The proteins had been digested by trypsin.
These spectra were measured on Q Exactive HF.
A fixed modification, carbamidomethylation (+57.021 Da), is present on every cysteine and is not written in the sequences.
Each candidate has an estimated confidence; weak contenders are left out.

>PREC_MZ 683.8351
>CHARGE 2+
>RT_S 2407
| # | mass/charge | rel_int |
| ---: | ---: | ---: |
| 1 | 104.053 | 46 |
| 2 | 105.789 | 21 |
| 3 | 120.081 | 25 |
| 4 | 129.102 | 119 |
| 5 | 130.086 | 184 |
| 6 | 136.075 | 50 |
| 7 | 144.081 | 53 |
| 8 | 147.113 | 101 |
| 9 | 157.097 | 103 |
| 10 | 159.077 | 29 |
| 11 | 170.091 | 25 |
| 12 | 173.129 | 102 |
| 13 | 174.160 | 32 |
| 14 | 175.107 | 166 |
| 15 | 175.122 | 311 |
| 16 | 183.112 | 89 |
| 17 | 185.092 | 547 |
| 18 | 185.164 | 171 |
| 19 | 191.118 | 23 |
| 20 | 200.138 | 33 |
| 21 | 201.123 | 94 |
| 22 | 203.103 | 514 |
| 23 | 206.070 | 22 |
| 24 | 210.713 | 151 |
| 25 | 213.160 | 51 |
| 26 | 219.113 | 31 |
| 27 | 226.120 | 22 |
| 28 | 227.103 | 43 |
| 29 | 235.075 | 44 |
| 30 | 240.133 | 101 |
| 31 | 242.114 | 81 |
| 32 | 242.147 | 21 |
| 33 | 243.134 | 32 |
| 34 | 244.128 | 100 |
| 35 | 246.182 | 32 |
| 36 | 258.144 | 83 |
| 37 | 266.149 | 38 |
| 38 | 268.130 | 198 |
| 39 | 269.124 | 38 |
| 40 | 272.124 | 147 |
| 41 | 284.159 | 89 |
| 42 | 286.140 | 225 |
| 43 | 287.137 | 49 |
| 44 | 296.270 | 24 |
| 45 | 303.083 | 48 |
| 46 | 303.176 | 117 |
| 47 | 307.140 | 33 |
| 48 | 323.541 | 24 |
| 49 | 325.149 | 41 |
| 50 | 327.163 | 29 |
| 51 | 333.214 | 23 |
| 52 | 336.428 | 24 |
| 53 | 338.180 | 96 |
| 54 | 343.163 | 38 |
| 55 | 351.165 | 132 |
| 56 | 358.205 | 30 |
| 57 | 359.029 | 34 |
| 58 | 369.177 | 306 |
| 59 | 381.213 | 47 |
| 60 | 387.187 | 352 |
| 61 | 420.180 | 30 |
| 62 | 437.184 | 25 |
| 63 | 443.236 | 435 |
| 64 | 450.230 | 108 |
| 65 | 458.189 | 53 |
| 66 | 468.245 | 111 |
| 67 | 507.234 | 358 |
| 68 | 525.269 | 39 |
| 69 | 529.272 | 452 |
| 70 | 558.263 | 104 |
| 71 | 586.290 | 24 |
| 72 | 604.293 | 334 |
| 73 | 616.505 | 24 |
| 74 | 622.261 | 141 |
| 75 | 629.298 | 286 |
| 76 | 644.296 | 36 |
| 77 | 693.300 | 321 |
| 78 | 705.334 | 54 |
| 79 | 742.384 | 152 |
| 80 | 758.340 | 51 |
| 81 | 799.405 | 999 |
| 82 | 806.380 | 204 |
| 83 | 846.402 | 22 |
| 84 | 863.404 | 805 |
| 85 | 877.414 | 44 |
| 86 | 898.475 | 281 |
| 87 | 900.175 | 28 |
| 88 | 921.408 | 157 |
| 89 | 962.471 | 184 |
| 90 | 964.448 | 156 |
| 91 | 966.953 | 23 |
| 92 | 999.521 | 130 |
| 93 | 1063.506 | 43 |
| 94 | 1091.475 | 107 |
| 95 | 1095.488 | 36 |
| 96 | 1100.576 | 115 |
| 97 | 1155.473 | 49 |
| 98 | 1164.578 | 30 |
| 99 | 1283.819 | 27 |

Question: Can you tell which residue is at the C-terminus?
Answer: Arginine, i.e. R.

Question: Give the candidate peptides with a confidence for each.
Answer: TTTTVGLADGM(ox)QR
Certainty: confident, 99%

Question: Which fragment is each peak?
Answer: 175.122 -> y1, 303.176 -> y2, 507.234 -> y4, 622.261 -> y5, 693.300 -> y6, 806.380 -> y7, 863.404 -> y8, 962.471 -> y9, 1063.506 -> y10, 1164.578 -> y11, 203.103 -> b2, 443.236 -> y4-CH4SO, 558.263 -> y5-CH4SO, 629.298 -> y6-CH4SO, 742.384 -> y7-CH4SO, 799.405 -> y8-CH4SO, 898.475 -> y9-CH4SO, 999.521 -> y10-CH4SO, 1100.576 -> y11-CH4SO, 185.092 -> b2-H2O, 286.140 -> b3-H2O, 387.187 -> b4-H2O, 175.107 -> a2, 240.133 -> int. TVG-H2O, 242.147 -> int. GLA, 258.144 -> int. TVG, 104.053 -> imm(M)

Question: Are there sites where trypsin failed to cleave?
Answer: None.

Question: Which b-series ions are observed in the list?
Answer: b2.

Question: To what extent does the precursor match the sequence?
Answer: A theoretical m/z of 683.8352 puts the error at -0.1 ppm.

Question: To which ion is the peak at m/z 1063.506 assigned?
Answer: It is y10 at m/z 1063.506: the last 10 residues (TVGLADGMQR), charge 1+.